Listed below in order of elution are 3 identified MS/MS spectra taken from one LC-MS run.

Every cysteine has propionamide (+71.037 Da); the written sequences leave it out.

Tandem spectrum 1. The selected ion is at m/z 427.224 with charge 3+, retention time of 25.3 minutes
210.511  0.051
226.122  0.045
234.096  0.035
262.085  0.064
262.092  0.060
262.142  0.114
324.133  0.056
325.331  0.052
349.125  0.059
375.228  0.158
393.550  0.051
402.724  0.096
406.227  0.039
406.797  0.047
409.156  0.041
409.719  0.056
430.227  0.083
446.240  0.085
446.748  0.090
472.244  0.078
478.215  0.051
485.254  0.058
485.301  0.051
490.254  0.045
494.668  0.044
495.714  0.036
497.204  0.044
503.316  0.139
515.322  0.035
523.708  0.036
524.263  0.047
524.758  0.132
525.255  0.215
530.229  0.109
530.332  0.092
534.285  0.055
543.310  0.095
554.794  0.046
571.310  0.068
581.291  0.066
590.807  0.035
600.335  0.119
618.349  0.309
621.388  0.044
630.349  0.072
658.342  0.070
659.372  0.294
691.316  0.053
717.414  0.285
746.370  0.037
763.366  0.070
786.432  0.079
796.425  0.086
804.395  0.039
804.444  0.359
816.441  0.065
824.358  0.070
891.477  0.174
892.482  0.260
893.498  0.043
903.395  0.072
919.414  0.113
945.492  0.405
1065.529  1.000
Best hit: TICSSVDKLDK (confidence 99%)
Annotation:
210.511  0.051 ?
226.122  0.045 ?
234.096  0.035 ?
262.085  0.064 internal CS
262.092  0.060 ?
262.142  0.114 y2
324.133  0.056 ?
325.331  0.052 ?
349.125  0.059 ?
375.228  0.158 y3
393.550  0.051 ?
402.724  0.096 y7²⁺
406.227  0.039 ?
406.797  0.047 ?
409.156  0.041 ?
409.719  0.056 ?
430.227  0.083 internal SVDK
446.240  0.085 y8²⁺
446.748  0.090 ?
472.244  0.078 ?
478.215  0.051 ?
485.254  0.058 ?
485.301  0.051 y4-H2O
490.254  0.045 ?
494.668  0.044 ?
495.714  0.036 ?
497.204  0.044 ?
503.316  0.139 y4
515.322  0.035 ?
523.708  0.036 ?
524.263  0.047 y9-H2O²⁺
524.758  0.132 y9-NH3²⁺
525.255  0.215 ?
530.229  0.109 ?
530.332  0.092 ?
534.285  0.055 ?
543.310  0.095 ?
554.794  0.046 ?
571.310  0.068 ?
581.291  0.066 y10-NH3²⁺
590.807  0.035 ?
600.335  0.119 y5-H2O
618.349  0.309 y5
621.388  0.044 ?
630.349  0.072 ?
658.342  0.070 ?
659.372  0.294 ?
691.316  0.053 ?
717.414  0.285 y6
746.370  0.037 ?
763.366  0.070 ?
786.432  0.079 y7-H2O
796.425  0.086 ?
804.395  0.039 ?
804.444  0.359 y7
816.441  0.065 ?
824.358  0.070 ?
891.477  0.174 y8
892.482  0.260 ?
893.498  0.043 ?
903.395  0.072 ?
919.414  0.113 ?
945.492  0.405 ?
1065.529  1.000 y9

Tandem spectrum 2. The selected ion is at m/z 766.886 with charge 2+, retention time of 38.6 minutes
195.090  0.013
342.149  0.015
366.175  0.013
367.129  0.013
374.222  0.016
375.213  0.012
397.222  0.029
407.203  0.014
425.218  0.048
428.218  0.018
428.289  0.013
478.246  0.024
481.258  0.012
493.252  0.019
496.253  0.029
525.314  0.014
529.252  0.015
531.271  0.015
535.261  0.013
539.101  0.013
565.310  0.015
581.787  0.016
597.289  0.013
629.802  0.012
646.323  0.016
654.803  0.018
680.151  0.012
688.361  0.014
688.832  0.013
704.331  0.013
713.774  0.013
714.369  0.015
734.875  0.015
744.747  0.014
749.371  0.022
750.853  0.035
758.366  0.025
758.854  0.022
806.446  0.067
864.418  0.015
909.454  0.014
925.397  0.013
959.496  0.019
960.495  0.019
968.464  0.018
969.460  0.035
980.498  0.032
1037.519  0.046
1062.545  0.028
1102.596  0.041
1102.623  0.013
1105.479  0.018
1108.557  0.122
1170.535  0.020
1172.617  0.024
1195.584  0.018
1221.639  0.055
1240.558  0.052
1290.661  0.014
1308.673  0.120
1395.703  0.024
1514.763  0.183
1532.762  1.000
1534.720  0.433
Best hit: HSSLAGCQIINYR (confidence 99%)
Annotation:
195.090  0.013 ?
342.149  0.015 ?
366.175  0.013 ?
367.129  0.013 ?
374.222  0.016 ?
375.213  0.012 ?
397.222  0.029 a4
407.203  0.014 b4-H2O
425.218  0.048 b4
428.218  0.018 ?
428.289  0.013 ?
478.246  0.024 b5-H2O
481.258  0.012 ?
493.252  0.019 ?
496.253  0.029 b5
525.314  0.014 ?
529.252  0.015 ?
531.271  0.015 ?
535.261  0.013 b6-H2O
539.101  0.013 ?
565.310  0.015 y4
581.787  0.016 ?
597.289  0.013 ?
629.802  0.012 ?
646.323  0.016 y11-NH3²⁺
654.803  0.018 ?
680.151  0.012 ?
688.361  0.014 ?
688.832  0.013 ?
704.331  0.013 ?
713.774  0.013 ?
714.369  0.015 ?
734.875  0.015 ?
744.747  0.014 ?
749.371  0.022 ?
750.853  0.035 ?
758.366  0.025 precursor-NH3²⁺
758.854  0.022 ?
806.446  0.067 y6
864.418  0.015 ?
909.454  0.014 ?
925.397  0.013 ?
959.496  0.019 ?
960.495  0.019 ?
968.464  0.018 b9
969.460  0.035 ?
980.498  0.032 y7
1037.519  0.046 y8
1062.545  0.028 ?
1102.596  0.041 ?
1102.623  0.013 ?
1105.479  0.018 ?
1108.557  0.122 y9
1170.535  0.020 ?
1172.617  0.024 ?
1195.584  0.018 b11
1221.639  0.055 y10
1240.558  0.052 ?
1290.661  0.014 y11-H2O
1308.673  0.120 y11
1395.703  0.024 y12
1514.763  0.183 ?
1532.762  1.000 precursor
1534.720  0.433 ?

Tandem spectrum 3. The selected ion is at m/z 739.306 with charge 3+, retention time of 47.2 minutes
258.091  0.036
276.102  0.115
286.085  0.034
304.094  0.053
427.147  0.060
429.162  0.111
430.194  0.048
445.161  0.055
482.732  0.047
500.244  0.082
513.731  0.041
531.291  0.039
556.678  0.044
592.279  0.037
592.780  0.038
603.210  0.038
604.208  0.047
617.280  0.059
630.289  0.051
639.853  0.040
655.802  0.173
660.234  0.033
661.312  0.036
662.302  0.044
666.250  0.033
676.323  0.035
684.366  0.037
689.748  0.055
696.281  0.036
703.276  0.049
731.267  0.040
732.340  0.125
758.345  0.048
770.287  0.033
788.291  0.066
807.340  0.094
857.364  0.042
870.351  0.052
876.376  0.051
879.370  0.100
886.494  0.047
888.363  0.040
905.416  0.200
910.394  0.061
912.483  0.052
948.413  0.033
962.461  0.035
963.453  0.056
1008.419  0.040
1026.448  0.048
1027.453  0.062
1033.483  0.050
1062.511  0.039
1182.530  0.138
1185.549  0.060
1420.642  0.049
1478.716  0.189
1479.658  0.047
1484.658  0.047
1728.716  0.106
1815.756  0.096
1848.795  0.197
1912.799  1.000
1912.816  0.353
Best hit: ECPSDECGAGVFM(+15.99)ASHFDR (confidence 99%)
Annotation:
258.091  0.036 ?
276.102  0.115 a2
286.085  0.034 b2-H2O
304.094  0.053 b2
427.147  0.060 ?
429.162  0.111 internal PSDE
430.194  0.048 ?
445.161  0.055 ?
482.732  0.047 ?
500.244  0.082 ?
513.731  0.041 y8²⁺
531.291  0.039 ?
556.678  0.044 ?
592.279  0.037 ?
592.780  0.038 ?
603.210  0.038 b5
604.208  0.047 ?
617.280  0.059 ?
630.289  0.051 ?
639.853  0.040 ?
655.802  0.173 y12²⁺
660.234  0.033 internal PSDECG
661.312  0.036 y5
662.302  0.044 ?
666.250  0.033 ?
676.323  0.035 ?
684.366  0.037 ?
689.748  0.055 ?
696.281  0.036 ?
703.276  0.049 ?
731.267  0.040 ?
732.340  0.125 y6
758.345  0.048 ?
770.287  0.033 ?
788.291  0.066 ?
807.340  0.094 y14²⁺
857.364  0.042 ?
870.351  0.052 ?
876.376  0.051 ?
879.370  0.100 y7
886.494  0.047 ?
888.363  0.040 ?
905.416  0.200 ?
910.394  0.061 ?
912.483  0.052 ?
948.413  0.033 ?
962.461  0.035 ?
963.453  0.056 ?
1008.419  0.040 y8-H2O
1026.448  0.048 y8
1027.453  0.062 y8+i
1033.483  0.050 ?
1062.511  0.039 ?
1182.530  0.138 y10
1185.549  0.060 ?
1420.642  0.049 y13-CH4SO
1478.716  0.189 ?
1479.658  0.047 ?
1484.658  0.047 y13
1728.716  0.106 y15
1815.756  0.096 y16
1848.795  0.197 y17-CH4SO
1912.799  1.000 y17
1912.816  0.353 ?

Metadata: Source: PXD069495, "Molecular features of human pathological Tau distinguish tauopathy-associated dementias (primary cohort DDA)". The biological material was derived from Homo sapiens. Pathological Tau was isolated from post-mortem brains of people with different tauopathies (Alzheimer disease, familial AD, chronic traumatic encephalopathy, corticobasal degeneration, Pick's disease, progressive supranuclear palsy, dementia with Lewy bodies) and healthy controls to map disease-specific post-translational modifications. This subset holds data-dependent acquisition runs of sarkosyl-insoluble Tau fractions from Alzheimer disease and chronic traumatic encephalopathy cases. Sample conditions: material: cerebral cortex; clinical group: Alzheimer disease; extract: sarkosyl-insoluble fraction. Digestion of the proteins employed trypsin. Recorded on timsTOF Pro.